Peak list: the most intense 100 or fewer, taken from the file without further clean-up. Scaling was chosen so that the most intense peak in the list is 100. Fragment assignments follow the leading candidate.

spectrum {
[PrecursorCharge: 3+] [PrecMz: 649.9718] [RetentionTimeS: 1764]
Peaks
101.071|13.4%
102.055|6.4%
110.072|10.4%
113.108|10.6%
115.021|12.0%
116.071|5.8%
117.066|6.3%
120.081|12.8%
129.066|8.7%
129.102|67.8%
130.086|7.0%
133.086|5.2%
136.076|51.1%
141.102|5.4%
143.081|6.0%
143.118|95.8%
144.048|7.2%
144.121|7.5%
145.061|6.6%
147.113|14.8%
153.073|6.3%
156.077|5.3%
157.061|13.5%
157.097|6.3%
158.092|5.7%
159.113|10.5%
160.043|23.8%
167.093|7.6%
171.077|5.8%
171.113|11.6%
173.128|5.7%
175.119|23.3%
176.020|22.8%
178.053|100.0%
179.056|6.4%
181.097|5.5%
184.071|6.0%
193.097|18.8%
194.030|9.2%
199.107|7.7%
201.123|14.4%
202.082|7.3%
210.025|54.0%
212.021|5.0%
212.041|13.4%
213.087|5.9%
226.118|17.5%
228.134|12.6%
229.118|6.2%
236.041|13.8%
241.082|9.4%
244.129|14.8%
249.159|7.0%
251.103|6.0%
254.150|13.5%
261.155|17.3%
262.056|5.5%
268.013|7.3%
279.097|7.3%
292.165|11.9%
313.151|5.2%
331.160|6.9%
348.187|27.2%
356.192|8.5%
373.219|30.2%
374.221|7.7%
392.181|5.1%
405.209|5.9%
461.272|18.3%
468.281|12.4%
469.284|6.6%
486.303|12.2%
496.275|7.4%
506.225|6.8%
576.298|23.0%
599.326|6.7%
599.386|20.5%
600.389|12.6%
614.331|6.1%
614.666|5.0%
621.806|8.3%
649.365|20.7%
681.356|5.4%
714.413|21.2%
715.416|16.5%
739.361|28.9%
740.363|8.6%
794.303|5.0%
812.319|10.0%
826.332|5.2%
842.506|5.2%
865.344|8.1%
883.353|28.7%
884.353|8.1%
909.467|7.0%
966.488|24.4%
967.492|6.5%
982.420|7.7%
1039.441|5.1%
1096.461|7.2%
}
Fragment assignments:
147.113: y1 +K
261.155: y2 +N
348.187: y3 +S
461.272: y4 +I
576.298: y5 +D
739.361: y6 +Y
909.467: y8 +GL
966.488: y9 +G
202.082: b2 +(cam)-GS
812.319: b8
883.353: b9 +A
982.420: b10 +V
1039.441: b11 +G
1096.461: b12 +G
129.102: y1-H2O
130.086: y1-NH3
244.129: y2-NH3
331.160: y3-NH3
184.071: b2-H2O
794.303: b8-H2O
865.344: b9-H2O
228.134: AVG internal
392.181: LYD internal
102.055: imm E
110.072: imm H
136.076: imm Y
740.363: y6 13C
884.353: b9 13C
967.492: y9 13C
Sequence: (cam)-GSAGEHSEAVGGLYDISNK [uncertain]; else GSAGEH(cam)SEAVGGLYDISNK [outside chance]

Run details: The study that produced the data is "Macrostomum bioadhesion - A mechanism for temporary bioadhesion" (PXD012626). The specimen is from Macrostomum lignano. Experimental condition: strain: DV1; material: adhesive footprints. Proteins were proteolysed with trypsin. Instrument = Q Exactive; fragmentation = HCD.